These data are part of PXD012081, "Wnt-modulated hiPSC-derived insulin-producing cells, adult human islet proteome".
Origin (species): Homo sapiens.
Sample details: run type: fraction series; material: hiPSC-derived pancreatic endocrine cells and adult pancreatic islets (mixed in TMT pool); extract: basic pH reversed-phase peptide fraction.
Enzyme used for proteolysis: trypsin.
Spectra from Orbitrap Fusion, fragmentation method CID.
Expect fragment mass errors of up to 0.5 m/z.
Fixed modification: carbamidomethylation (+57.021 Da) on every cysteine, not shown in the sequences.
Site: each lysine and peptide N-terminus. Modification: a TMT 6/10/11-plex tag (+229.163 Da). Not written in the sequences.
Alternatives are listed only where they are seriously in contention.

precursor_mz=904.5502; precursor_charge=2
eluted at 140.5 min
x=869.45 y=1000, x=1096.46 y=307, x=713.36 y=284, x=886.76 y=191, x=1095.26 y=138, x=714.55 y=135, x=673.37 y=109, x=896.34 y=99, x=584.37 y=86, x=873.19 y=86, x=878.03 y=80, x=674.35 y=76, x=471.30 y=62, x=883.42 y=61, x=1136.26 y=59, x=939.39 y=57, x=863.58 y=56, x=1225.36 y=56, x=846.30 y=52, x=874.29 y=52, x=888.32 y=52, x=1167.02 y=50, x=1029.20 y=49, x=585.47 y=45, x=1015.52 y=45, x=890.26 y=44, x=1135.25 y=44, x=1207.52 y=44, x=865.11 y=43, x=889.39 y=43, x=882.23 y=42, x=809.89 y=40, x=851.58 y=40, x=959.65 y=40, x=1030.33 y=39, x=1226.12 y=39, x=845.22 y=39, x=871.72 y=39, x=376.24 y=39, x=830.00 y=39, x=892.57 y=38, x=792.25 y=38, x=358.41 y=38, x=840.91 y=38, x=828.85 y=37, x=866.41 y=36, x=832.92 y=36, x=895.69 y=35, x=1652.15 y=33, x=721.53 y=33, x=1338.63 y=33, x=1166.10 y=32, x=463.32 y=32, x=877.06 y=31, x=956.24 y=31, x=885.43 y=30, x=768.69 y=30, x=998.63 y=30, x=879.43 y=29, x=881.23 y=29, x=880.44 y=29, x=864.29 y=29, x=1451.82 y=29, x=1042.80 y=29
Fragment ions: 376.24 y1, 463.32 y2, 673.37 y4, 869.45 y6, 998.63 y7, 471.30 b2, 584.37 b3, 713.36 b4, 939.39 b6, 851.58 y6-H2O, 1207.52 y9-NH3, 896.34 precursor-NH3^2, 714.55 b4 13C
Plausible peptides: {"QLLEPEPVPLSK": 0.99}
Modifications: only the fixed ones
Calculated monoisotopic mass: 1807.0861 Da
Matched intensity: 43%
Backbone bonds with an ion: 8 of 11
Protein match: Oxysterol-binding protein-related protein 6 (OSBPL6, Q9BZF3)
Taxon: Homo sapiens
Precursor neutral mass: 1807.086 Da
Residues the ladder does not order: Q1-L2, P7-V8, P9-L10